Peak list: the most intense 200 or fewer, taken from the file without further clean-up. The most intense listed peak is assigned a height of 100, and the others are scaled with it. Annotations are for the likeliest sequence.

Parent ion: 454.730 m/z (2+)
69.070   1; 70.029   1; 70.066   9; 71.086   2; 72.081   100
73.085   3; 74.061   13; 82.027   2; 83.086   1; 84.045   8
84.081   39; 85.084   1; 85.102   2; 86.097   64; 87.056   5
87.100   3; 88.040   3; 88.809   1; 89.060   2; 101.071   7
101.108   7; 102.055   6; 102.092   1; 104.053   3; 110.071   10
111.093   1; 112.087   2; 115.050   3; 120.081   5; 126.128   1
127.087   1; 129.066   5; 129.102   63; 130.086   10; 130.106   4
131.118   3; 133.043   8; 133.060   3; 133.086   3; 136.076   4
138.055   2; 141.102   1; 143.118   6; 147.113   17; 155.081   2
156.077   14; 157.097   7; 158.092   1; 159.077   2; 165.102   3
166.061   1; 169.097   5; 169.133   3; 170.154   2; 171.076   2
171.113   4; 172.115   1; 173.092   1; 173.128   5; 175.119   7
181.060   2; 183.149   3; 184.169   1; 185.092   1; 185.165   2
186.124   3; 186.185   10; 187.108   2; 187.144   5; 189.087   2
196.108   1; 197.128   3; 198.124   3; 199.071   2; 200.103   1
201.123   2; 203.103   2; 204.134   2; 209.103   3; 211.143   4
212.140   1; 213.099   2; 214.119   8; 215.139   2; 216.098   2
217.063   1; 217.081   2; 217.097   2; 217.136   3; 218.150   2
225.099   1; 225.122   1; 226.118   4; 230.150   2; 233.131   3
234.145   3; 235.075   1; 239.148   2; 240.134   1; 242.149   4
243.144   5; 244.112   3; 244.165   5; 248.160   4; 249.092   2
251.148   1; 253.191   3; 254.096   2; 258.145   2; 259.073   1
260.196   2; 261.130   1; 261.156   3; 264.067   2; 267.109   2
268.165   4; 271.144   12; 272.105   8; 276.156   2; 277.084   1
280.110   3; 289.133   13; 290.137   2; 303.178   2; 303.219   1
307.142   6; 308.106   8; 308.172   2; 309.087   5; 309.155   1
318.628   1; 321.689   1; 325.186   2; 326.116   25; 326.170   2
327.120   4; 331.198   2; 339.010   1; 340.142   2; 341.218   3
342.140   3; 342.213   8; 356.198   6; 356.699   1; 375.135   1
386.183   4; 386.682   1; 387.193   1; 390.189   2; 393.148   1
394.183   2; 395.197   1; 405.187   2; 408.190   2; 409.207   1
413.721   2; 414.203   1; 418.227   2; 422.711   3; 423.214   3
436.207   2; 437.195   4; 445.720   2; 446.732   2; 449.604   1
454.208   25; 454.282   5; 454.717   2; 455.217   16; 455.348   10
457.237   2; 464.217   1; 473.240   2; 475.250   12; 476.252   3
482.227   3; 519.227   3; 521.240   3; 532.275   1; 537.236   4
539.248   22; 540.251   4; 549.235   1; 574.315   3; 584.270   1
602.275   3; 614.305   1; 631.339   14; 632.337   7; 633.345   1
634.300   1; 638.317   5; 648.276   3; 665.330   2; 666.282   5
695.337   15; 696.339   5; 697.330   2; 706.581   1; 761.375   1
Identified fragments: 147.113: y1; 248.160: y2; 395.197: y3; 482.227: y4; 539.248: y5; 638.317: y6; 695.337: y7; 115.050: b2; 214.119: b3; 129.102: y1-H2O; 130.086: y1-NH3; 230.150: y2-H2O; 331.198: y3-CH4SO; 418.227: y4-CH4SO; 464.217: y4-H2O; 475.250: y5-CH4SO; 521.240: y5-H2O; 574.315: y6-CH4SO; 631.339: y7-CH4SO; 196.108: b3-H2O; 87.056: a2; 186.124: a3; 445.720: prec-H2O 2+; 72.081: imm(V); 74.061: imm(T); 84.081: imm(K-NH3); 101.108: imm(K); 104.053: imm(M); 73.085: imm(V) iso1; 85.084: imm(K-NH3) iso1; 130.106: y1-H2O iso1; 476.252: y5-CH4SO iso1; 540.251: y5 iso1; 632.337: y7-CH4SO iso1; 633.345: y7-CH4SO iso2; 696.339: y7 iso1
Peptide: GGVGVGSM(ox)TK
Confidence: confident, 99%
Other contenders: none in contention
Share of listed intensity explained: 39%
Bonds covered: 8 of 9
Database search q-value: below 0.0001
Protein's organism: Danio rerio
Order not shown by the fragments: none

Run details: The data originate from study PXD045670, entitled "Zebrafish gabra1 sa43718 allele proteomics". In terms of species, the sample is from Danio rerio. Sample details: material: whole brain homogenate. For digestion, trypsin was used. Instrument | Q Exactive.